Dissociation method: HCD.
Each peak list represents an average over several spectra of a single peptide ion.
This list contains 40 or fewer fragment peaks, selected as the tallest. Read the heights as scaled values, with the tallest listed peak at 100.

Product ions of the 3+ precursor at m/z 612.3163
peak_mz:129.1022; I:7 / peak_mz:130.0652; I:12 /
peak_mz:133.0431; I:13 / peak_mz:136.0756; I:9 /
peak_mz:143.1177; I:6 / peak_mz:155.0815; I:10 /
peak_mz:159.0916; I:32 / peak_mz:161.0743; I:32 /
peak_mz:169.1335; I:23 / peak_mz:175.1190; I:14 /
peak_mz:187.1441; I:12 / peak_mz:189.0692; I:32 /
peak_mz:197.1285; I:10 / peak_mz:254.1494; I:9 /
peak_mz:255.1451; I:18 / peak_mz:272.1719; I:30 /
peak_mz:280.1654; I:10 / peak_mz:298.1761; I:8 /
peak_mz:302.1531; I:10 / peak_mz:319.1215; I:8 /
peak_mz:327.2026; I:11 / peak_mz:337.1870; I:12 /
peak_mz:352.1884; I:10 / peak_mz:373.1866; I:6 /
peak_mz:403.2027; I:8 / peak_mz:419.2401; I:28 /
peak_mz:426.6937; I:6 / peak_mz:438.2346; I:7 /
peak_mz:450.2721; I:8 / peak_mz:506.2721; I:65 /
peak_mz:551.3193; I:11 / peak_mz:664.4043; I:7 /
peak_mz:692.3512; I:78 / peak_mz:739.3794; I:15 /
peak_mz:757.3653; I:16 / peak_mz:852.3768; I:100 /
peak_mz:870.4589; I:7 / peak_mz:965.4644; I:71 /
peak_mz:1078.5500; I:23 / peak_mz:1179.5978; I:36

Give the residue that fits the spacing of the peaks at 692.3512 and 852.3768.
Peak-to-peak difference 160.0256; matches cysteine (C) with carbamidomethylation, residue mass 160.0306.

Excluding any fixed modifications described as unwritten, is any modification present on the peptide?
Yes, it is modified: carbamidomethylation on C11.

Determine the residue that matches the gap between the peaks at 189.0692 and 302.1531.
The spacing comes out at 113.0839. That corresponds to leucine or isoleucine (L/I), residue mass 113.0841.

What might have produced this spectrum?
1) GMLTGPVTILC[Carbamidomethyl]WSFPR | 0.99

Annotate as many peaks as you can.
133.0431 Imm-C(cam), 155.0815 internal GP, 159.0916 Imm-W, 161.0743 a2, 169.1335 internal PV-28, 175.1190 y1, 189.0692 b2, 197.1285 internal PV, 254.1494 internal GPV, 255.1451 y2-17, 272.1719 y2, 280.1654 internal PVT-18, 298.1761 internal PVT, 302.1531 b3, 403.2027 b4, 419.2401 y3, 426.6937 y6^2, 506.2721 y4, 692.3512 y5, 739.3794 b8-18, 852.3768 y6, 965.4644 y7, 1078.5500 y8, 1179.5978 y9

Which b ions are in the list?
b2, b3 and b4.